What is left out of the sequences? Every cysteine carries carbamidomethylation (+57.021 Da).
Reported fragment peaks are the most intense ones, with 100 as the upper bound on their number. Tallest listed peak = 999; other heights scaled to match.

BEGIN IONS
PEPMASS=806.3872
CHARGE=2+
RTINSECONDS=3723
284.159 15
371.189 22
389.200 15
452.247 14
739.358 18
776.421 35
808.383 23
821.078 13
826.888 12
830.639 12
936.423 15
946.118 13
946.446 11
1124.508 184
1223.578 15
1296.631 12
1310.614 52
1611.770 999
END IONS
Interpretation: STLSVTSDTPDFWR
Match confidence: fairly high
Mods: none
Mass error: +1.4 ppm
Matched intensity: 89%
Bond coverage: 4 of 13
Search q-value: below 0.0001
Precursor neutral mass: 1610.760 Da
Stretches of unproven order: S1-L3, T6-S7, D8-R14
Assigned peaks: y7 936.423, y9 1124.508, y10 1223.578, y11 1310.614, b4 389.200, b3-H2O 284.159, b4-H2O 371.189, parent 1611.770

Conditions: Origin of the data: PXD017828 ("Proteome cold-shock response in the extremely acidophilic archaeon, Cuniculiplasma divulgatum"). The sample is from Cuniculiplasma divulgatum. Experimental condition: strain: S5 (JCM 30642T); material: cells; medium: modified DSMZ medium 88. Proteolysis: trypsin.